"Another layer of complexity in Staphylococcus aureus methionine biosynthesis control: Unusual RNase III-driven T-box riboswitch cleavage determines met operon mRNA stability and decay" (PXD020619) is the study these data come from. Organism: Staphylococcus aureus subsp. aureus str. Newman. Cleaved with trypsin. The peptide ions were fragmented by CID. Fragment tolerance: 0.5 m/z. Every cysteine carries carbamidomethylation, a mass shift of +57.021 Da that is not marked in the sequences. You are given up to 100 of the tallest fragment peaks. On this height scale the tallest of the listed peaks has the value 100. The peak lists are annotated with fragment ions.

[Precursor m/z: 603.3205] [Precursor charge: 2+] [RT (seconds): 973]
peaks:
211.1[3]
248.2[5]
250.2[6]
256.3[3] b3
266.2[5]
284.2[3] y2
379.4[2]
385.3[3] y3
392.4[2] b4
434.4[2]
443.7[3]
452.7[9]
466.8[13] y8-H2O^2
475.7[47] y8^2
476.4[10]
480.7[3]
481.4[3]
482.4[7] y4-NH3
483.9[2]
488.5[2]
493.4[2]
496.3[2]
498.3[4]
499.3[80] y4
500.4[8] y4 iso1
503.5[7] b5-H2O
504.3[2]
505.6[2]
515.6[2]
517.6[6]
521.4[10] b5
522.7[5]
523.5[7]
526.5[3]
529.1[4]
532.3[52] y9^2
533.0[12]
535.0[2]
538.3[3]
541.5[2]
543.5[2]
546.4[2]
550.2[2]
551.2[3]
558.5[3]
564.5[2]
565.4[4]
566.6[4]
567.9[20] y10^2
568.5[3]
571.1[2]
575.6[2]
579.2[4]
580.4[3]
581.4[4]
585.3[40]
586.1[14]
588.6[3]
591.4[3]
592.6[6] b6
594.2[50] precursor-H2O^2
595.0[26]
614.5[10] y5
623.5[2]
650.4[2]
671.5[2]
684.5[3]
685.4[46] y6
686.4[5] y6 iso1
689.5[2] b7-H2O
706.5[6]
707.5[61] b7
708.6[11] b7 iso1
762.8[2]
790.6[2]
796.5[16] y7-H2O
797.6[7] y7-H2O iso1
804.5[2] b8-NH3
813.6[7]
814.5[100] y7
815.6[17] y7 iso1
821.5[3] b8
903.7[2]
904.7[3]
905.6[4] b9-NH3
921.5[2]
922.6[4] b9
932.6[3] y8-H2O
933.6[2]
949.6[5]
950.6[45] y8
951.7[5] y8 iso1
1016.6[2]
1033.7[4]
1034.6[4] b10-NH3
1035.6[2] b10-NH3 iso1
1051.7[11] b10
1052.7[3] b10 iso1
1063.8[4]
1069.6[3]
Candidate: AAIK(+8.01)EADNTEK(+8.01)
Est. probability: 99%
Mods: a heavy SILAC label on K4 and a heavy SILAC label on K11; Molecular formula: C37[13C]12H84N10[15N]4O20; Precursor error: -0.5 ppm; Intensity explained: 70%; From protein: Pyruvate dehydrogenase E1 component subunit alpha (pdhA, P60089); Species: Staphylococcus aureus; Residues whose order the peaks leave open: none